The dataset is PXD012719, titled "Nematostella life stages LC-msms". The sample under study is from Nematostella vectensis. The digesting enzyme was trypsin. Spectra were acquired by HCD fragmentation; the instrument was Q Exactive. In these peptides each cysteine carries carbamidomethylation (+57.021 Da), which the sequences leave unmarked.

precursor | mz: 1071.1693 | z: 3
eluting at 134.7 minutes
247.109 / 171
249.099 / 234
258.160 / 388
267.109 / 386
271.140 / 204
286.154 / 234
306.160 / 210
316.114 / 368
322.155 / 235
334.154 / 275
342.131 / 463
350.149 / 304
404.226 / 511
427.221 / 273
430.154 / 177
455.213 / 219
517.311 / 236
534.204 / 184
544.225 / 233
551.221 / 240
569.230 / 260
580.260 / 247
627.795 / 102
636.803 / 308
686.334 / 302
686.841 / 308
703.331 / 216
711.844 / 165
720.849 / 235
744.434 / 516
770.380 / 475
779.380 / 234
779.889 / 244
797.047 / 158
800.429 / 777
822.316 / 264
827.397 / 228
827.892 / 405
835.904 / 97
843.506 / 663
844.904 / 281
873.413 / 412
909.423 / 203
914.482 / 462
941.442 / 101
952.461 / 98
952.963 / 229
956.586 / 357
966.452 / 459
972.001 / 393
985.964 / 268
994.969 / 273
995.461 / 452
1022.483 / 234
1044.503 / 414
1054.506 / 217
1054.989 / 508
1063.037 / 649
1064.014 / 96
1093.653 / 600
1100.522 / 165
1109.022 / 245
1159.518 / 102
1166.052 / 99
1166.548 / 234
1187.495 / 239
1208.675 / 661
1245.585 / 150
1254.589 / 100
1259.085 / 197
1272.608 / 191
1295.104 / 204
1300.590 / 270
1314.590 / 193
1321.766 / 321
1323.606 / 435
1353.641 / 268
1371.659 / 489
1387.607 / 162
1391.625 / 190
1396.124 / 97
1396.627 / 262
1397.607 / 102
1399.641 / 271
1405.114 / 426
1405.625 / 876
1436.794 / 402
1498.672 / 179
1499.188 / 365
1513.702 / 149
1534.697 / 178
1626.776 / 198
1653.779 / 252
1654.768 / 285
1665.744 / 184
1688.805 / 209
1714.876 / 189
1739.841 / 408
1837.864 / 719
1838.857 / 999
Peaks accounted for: y8 995.461, b2 +EH 267.109, b5 +NTS 569.230, b10 1159.518, b10++ 580.260, b11 +I 1272.608, b11++ 636.803, b12 +V 1371.659, b12++ 686.334, b14++ +SV 779.380, b15 +M 1688.805, b15++ 844.904, b16++ +G 873.413, b17++ +W 966.452, b18++ +G 994.969, b19++ +V 1044.503, b20++ +E 1109.022, b21++ +N 1166.052, b23++ +GE 1259.085, b24++ +E 1323.606, b25++ +Y 1405.114, b2-H2O 249.099, b5-H2O 551.221, b11-H2O 1254.589, b11-H2O++ 627.795, b12-H2O 1353.641, b13-H2O++ 720.849, b14-H2O++ 770.380, b15-H2O++ 835.904, b18-H2O++ 985.964, b20-NH3++ 1100.522, b24-H2O++ 1314.590, b25-H2O++ 1396.124, b25-NH3++ 1396.627, int. GEE 316.114, int. SPEI 427.221, int. ENGE 430.154, b12++ iso1 686.841, b21++ iso1 1166.548, b25++ iso1 1405.625
Top hit: EHNTSPEINHIVSVMGWGVENGEEYWVV - 0.99
Modifications: none | Chemical formula: C143H207N37O46S | Calculated mass: 3210.4717 Da | Error: +4.5 ppm | Explained intensity: 38% | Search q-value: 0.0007 | Observed mass: 3210.486 Da | Termini: one end was not made by the enzyme